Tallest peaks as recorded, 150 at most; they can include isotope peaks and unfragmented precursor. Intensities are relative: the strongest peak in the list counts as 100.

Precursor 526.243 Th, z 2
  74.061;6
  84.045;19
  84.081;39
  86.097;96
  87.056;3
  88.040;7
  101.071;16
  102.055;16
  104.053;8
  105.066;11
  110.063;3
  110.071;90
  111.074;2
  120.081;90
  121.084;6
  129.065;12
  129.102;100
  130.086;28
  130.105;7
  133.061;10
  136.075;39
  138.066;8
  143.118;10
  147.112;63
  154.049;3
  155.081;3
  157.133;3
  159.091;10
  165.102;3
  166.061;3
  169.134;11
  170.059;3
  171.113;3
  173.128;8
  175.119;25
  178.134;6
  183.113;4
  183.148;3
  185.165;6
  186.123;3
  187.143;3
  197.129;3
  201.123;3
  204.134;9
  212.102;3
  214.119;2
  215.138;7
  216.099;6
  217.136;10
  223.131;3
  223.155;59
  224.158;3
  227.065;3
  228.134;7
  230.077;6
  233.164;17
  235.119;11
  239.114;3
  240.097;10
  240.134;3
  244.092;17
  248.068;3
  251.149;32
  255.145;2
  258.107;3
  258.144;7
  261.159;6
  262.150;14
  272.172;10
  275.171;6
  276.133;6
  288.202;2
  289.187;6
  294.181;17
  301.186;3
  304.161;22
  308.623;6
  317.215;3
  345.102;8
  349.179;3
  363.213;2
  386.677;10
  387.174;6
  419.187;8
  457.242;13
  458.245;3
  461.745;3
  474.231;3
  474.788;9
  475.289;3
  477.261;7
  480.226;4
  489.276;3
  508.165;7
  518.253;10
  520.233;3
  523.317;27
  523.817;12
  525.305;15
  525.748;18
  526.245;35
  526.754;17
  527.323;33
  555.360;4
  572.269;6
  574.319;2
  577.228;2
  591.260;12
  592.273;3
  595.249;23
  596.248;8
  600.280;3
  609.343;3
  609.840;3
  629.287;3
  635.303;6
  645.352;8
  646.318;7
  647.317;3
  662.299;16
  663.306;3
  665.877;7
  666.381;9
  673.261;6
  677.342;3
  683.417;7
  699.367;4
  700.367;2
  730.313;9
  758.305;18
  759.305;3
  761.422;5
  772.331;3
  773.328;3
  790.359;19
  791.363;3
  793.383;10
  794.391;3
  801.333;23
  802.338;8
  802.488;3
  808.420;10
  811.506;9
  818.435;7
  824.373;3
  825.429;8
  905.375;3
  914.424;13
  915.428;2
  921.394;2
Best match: HINDDYFK
How sure: highly likely, 90%
Modifications: none
Calculated mass: 1050.4771 Da
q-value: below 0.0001
Protein: Large ribosomal subunit protein eL6 (A0A7M7QWL5)
Protein's organism: Nasonia vitripennis
Residues whose order the peaks leave open: N3-D4
Peak assignments:
- y1, 147.112
- y2, 294.181
- y3, 457.242
- y4, 572.269
- y6, 801.333
- y7, 914.424
- b2, 251.149
- b4, 480.226
- b5, 595.249
- b6, 758.305
- b7, 905.375
- y1-H2O, 129.102
- y1-NH3, 130.086
- b5-H2O, 577.228
- a2, 223.155
- a6, 730.313
- prec 2+, 526.245
- internal IN, 228.134
- internal ND, 230.077
- internal NDD, 345.102
- internal NDDY, 508.165
- immonium K-NH3, 84.081
- immonium L/I, 86.097
- immonium N, 87.056
- immonium D, 88.040
- immonium H, 110.071
- immonium F, 120.081
- immonium Y, 136.075
- immonium H iso1, 111.074
- immonium F iso1, 121.084
- y1-H2O iso1, 130.105
- a2 iso1, 224.158
- y3 iso1, 458.245
- b5 iso1, 596.248
- b6 iso1, 759.305
- y6 iso1, 802.338
- y7 iso1, 915.428

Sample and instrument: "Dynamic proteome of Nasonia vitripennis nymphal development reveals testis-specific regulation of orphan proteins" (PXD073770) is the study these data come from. Sample: Nasonia vitripennis. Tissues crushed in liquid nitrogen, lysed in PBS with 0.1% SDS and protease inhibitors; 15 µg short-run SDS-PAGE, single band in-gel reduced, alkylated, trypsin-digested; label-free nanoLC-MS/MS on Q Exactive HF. Digestion: trypsin. Recorded on Q Exactive HF.